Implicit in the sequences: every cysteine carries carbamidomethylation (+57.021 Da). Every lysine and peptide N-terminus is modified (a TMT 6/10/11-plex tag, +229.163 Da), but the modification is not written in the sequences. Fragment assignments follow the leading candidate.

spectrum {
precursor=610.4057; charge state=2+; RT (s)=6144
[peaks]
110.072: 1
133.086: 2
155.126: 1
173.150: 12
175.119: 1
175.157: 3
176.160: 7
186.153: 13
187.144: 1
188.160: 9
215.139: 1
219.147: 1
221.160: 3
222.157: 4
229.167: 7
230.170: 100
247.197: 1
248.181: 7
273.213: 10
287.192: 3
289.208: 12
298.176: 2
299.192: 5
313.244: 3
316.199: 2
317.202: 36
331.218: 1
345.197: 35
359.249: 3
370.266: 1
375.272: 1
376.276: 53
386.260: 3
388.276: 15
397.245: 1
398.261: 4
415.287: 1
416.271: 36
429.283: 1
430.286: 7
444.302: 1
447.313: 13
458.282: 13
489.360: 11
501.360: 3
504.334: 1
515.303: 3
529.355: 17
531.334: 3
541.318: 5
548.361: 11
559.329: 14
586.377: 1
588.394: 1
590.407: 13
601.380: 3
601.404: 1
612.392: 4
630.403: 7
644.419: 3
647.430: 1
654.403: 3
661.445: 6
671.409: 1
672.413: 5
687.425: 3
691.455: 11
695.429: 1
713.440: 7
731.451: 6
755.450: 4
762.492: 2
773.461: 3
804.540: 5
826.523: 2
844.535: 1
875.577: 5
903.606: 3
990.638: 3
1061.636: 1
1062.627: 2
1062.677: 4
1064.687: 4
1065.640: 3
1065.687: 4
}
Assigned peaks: 187.144 (int(IT-CO)) | 215.139 (int(IT)) | 230.170 (cleaved tag) | 289.208 (a(1)+) | 317.202 (b(1)+) | 359.249 (y(1)-NH3+) | 376.276 (y(1)+) | 388.276 (a(2)+) | 398.261 (b(2)-H2O+) | 416.271 (b(2)+) | 489.360 (y(2)+) | 501.360 (a(3)+) | 529.355 (b(3)+) | 590.407 (y(3)+) | 601.404 (precursor-H2O++) | 612.392 (b(4)-H2O+) | 630.403 (b(4)+) | 691.455 (y(4)+) | 713.440 (b(5)-H2O+) | 731.451 (b(5)+) | 804.540 (y(5)+) | 826.523 (b(6)-H2O+) | 844.535 (b(6)+) | 903.606 (y(6)+)
Proposed sequence: SVITTIK
ID confidence: very high
Close rivals: -
Mass error: +1.3 ppm; Bonds covered: 6 of 6; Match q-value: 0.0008; Source protein: ABC transporter domain-containing protein (EMIHUDRAFT_437166, R1DEZ0); Position in protein: 28-34; Measured neutral mass: 1218.797 Da

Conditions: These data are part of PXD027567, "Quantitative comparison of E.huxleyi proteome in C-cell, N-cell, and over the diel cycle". Source organism: Emiliania huxleyi. Enzymatic digestion was performed using trypsin. The instrument was Q Exactive HF, and the fragmentation method was HCD.